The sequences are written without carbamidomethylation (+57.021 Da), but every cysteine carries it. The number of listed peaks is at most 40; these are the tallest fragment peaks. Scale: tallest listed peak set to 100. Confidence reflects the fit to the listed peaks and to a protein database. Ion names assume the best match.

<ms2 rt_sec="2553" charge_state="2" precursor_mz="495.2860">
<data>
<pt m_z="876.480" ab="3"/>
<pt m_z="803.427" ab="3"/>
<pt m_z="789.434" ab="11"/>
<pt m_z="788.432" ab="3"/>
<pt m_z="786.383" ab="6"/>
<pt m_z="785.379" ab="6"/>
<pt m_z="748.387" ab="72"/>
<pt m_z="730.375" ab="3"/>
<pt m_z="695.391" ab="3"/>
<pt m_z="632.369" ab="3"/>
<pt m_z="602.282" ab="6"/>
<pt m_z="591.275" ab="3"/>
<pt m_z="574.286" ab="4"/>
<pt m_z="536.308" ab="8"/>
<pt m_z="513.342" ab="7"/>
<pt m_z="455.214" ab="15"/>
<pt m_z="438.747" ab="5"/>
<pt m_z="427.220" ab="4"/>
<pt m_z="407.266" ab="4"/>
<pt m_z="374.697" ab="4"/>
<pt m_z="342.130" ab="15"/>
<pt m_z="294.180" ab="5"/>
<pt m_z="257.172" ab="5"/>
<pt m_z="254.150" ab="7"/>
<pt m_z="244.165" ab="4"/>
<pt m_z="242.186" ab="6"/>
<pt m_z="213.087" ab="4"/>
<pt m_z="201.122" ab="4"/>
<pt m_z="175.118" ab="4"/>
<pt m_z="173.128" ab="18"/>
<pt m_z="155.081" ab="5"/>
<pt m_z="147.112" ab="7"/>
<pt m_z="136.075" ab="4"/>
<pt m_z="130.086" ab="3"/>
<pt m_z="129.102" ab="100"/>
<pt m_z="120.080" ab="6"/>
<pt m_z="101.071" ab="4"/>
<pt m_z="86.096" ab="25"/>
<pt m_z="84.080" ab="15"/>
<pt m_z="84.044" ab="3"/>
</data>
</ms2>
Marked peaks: {"147.112": "y1 +K", "294.180": "y2 +F", "407.266": "y3 +L", "536.308": "y4 +E", "748.387": "y6 +PD", "374.697": "y6²⁺", "876.480": "y7 +K", "438.747": "y7²⁺", "242.186": "b2 +IK", "129.102": "y1-H2O", "130.086": "y1-NH3", "730.375": "y6-H2O", "342.130": "int PDE", "455.214": "int PDEL", "602.282": "int PDELF", "84.044": "imm. E-H2O", "84.080": "imm. K-NH3", "86.096": "imm. L/I", "120.080": "imm. F"}
Call: IKPDELFK - 0.99
Elemental formula: C47H76N10O13; Mass error: -1.9 ppm; Intensity explained: 73%; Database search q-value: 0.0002; Protein's organism: Toxoplasma gondii; Precursor neutral mass: 988.557 Da; Order taken from the database: P3-D4

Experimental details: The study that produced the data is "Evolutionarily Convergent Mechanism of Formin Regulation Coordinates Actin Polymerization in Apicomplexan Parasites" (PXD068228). Origin (species): Toxoplasma gondii ME49. Sample details: strain: ME49; extract: in-gel tryptic digest. The digest was prepared with trypsin. The measurements were made on Orbitrap Eclipse.